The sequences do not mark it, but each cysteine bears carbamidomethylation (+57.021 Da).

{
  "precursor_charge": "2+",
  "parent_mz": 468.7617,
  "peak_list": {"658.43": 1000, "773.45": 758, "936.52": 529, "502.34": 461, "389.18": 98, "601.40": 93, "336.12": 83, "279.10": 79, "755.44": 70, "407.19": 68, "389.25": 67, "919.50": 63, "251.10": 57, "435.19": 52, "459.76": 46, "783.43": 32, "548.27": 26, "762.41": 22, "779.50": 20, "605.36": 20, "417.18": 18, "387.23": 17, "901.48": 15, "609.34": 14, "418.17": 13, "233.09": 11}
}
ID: YDGVIK[hydroxyisobutyryl]R (fairly confident)
Elemental formula: C42H69N11O13; Calculated mass: 935.5076 Da; Error: +1.3 ppm; Explained intensity: 92%; Bond coverage: 5 of 6; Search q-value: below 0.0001; Measured neutral mass: 935.509 Da
Interpreted peaks: 389.25 = y2 +K[hydroxyisobutyryl]R, 502.34 = y3 +I, 601.40 = y4 +V, 658.43 = y5 +G, 773.45 = y6 +D, 387.23 = y6^2, 279.10 = b2 +YD, 336.12 = b3 +G, 435.19 = b4 +V, 548.27 = b5 +I, 755.44 = y6-18, 417.18 = b4-18, 251.10 = a2, 407.19 = a4, 459.76 = precursor-18^2, 936.52 = precursor

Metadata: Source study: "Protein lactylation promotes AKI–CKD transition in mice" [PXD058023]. Species of origin: Mus musculus. Recorded for this sample: material: kidney. Enzyme: trypsin. Acquired on timsTOF Pro. Peaks come from MaxQuant's processed lists, in which most multiply charged fragments are given as 1+.